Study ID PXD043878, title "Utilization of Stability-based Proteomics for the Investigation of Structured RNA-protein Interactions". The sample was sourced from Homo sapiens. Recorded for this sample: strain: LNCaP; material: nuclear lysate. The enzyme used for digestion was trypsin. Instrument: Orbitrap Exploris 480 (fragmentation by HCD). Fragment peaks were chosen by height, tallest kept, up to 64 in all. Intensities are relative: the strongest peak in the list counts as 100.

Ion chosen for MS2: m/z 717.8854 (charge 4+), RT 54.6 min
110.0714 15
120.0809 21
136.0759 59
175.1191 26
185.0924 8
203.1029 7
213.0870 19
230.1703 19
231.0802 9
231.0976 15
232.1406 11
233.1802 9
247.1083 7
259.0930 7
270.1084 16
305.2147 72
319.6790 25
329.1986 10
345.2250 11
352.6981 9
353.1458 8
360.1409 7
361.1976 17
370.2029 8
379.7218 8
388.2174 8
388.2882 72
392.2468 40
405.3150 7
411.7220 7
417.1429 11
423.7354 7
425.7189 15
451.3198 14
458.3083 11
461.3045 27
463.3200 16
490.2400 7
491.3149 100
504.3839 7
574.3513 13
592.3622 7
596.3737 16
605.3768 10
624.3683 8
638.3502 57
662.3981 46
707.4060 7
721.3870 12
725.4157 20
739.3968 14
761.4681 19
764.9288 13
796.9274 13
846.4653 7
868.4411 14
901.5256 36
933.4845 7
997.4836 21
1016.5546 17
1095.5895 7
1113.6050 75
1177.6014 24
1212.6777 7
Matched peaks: y1 +R = 175.1191, y2 +G = 232.1406, y3 +I = 345.2250, y4 +I = 458.3083, y5 +F = 605.3768, y6 +G = 662.3981, y7 +V = 761.4681, y11 = 1177.6014, b1 +(+304.21)-S = 392.2468, b2 +V = 491.3149, b3 +M(+15.99) = 638.3502, b4 +T = 739.3968, b5 +E = 868.4411, b6 +E = 997.4836, b8++ +YK(+304.21) = 796.9274, b9++ +V = 846.4653, y9-CH4SO = 901.5256, y10-CH4SO = 1016.5546, y11-CH4SO = 1113.6050, y12-CH4SO = 1212.6777, b3-CH4SO = 574.3513, b4-H2O = 721.3870, b6-CH4SO = 933.4845, a2 = 463.3200, internal PD-CO = 185.0924, internal TE-CO = 203.1029, internal PD = 213.0870, internal TE = 231.0976, internal EE = 259.0930, internal PDG = 270.1084, internal TEE = 360.1409, internal PDGM(+15.99) = 417.1429, internal YK(+304.21) = 596.3737, internal EYK(+304.21)-H2O = 707.4060, internal EYK(+304.21) = 725.4157, imm F = 120.0809, imm Y = 136.0759, cleaved tag = 305.2147
Putative peptide: (+304.21)-SVM(+15.99)TEEYK(+304.21)VPDGM(+15.99)VGFIIGR [0.99]
Error: +2.3 ppm | Bonds covered: 15 of 19 | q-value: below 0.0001 | From protein: Far upstream element-binding protein 1 (FUBP1, Q96AE4) | Protein's organism: Homo sapiens | Precursor neutral mass: 2867.512 Da | Residues the ladder does not order: Y7-K8, P10-M13